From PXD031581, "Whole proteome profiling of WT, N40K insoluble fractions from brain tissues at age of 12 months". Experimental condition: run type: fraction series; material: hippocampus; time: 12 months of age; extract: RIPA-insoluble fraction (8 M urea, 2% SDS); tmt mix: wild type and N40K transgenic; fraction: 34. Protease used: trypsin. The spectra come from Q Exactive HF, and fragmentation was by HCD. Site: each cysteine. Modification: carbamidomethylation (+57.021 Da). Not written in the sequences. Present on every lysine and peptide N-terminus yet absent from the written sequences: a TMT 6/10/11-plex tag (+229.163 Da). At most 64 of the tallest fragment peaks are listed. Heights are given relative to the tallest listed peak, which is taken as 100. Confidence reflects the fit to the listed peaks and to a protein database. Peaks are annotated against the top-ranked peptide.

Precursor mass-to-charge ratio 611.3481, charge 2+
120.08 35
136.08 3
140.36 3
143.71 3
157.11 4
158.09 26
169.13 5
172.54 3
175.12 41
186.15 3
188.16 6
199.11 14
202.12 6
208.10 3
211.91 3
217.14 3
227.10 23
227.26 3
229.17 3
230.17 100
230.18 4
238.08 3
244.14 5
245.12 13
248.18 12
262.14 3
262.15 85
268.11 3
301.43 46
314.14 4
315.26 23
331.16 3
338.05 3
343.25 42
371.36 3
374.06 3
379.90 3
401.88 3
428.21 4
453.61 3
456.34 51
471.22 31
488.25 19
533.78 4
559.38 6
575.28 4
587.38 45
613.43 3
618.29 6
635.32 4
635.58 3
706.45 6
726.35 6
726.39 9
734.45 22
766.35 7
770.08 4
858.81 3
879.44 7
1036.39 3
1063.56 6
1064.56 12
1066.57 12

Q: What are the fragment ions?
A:
175.12  y1 +R
262.15  y2 +S
488.25  y4 +PE
635.32  y5 +F
766.35  y6 +M
879.44  y7 +L
343.25  b1 +L
456.34  b2 +L
587.38  b3 +M
734.45  b4 +F
157.11  y1-H2O
158.09  y1-NH3
244.14  y2-H2O
245.12  y2-NH3
471.22  y4-NH3
618.29  y5-NH3
315.26  a1
559.38  a3
706.45  a4
199.11  int. PE-CO
227.10  int. PE
314.14  int. PES
120.08  immonium F
230.17  whole tag

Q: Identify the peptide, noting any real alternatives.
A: LLMFPESR
Match confidence: near certain, 99%

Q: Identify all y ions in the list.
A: y1, y2, y4, y5, y6 and y7.

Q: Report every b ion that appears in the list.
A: b1, b2, b3 and b4.